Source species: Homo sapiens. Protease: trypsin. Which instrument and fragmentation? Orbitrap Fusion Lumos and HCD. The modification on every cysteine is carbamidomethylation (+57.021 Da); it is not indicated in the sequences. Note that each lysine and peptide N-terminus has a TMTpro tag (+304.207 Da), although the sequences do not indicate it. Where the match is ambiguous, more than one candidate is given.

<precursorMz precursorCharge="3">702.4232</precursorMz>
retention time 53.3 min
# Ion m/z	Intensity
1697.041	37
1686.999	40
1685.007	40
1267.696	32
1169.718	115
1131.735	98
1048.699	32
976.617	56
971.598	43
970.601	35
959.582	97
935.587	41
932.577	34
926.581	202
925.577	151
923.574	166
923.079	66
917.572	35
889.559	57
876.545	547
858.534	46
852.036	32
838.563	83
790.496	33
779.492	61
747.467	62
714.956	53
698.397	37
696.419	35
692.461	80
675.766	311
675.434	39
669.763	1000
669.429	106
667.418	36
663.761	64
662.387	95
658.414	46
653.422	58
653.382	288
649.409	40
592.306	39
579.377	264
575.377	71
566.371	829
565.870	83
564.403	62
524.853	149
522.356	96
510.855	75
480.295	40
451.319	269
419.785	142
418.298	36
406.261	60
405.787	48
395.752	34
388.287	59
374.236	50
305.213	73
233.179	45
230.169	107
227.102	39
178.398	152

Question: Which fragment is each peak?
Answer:
p-H3PO4+++	669.763
b5-H3PO4++	566.371
y6	876.545
y1	451.319
y3	579.377
b4++	524.853
b2++	419.785
y9-H3PO4	1169.718
b5-H3PO4	1131.735
y7-H3PO4	959.582
y2	522.356
b2	838.563
y4	692.461
whole tag	305.213
y5	779.492
b1	406.261
b8-H3PO4++	714.956
b7-H3PO4++	658.414
y6-H2O	858.534
y7-H3PO4++	480.295
y4-NH3	675.434
b7-H2O++	698.397
p-H2O+++	696.419
b4	1048.699
y9	1267.696

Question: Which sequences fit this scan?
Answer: TKPLT(+79.97)PSIGAK - near certain

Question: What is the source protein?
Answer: Cyclin-dependent kinase 13 (CDK13, Q14004), residues 584 to 594.

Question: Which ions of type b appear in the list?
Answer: b1, b2 and b4.